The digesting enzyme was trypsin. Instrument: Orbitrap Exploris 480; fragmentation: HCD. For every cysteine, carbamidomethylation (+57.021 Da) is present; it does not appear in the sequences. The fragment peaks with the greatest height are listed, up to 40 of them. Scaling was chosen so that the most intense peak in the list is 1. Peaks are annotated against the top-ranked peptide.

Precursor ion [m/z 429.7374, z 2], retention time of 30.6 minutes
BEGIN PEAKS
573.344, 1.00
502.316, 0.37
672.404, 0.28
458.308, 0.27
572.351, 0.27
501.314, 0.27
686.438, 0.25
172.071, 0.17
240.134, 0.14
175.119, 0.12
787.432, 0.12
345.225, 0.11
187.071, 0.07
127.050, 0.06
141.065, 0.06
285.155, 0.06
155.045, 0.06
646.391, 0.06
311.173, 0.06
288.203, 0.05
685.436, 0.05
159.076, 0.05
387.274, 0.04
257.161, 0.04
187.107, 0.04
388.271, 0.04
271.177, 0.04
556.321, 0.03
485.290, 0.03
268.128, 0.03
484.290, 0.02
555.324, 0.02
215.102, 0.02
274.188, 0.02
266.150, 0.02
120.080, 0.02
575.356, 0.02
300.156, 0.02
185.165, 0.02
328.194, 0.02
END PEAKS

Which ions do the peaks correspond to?
175.12: y1+ +R
274.19: y2+ +V
345.23: y3+ +A
458.31: y4+ +L
672.40: y6+ +VD
787.43: y7+ +D
187.07: b2+ +AD
257.16: y2-NH3+
328.19: y3-NH3+
555.32: y5-H2O+
268.13: b3-H2O+
159.08: a2+
187.11: int. DV-CO
215.10: int. DV
300.16: int. DLA

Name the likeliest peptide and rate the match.
ADVDLAVR
Reliability: confident, 99%
Could also be: n/a
Probably mixed in: GNLANVIR/2 at m/z 428.75, with b2+ 172.07, b3+ 285.16, y2+ 288.20, y3+ 387.27, y4+ 501.31, y5+ 572.35, y6+ 685.44